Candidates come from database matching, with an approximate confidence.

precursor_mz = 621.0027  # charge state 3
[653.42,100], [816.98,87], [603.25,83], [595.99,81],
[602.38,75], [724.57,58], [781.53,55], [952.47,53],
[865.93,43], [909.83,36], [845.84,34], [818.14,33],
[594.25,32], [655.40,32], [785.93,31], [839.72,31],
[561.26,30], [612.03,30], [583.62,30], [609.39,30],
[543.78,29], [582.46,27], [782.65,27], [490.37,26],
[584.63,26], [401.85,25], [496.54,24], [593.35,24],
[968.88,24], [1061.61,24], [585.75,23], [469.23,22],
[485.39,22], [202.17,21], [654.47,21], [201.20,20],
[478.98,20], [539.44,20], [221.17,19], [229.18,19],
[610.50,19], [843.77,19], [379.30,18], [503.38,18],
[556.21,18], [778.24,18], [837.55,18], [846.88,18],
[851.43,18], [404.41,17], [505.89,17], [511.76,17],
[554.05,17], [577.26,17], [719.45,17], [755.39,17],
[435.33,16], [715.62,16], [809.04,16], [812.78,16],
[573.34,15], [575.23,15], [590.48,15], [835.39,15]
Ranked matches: {"DIANPLATILSVAM(+15.99)M(+15.99)LR": "uncertain, 60%", "DLANPLATILSVAM(+15.99)M(+15.99)LR": "outside chance, 35%"}
Precursor neutral mass: 1859.986 Da
Fragment annotation for the leading candidate:
653.42 → y5
816.98 → y15++
595.99 → b12-H2O++
724.57 → y13++
781.53 → y14++
952.47 → y8
909.83 → b9
839.72 → y7
582.46 → y4
654.47 → y5 13C
201.20 → a2
229.18 → b2
435.33 → y3

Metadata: Species in the dataset: Bathymodiolus thermophilus and Bathymodiolus azoricus. The sample: material: gill tissue. Digest: trypsin. Fragment tolerance: 0.5 m/z.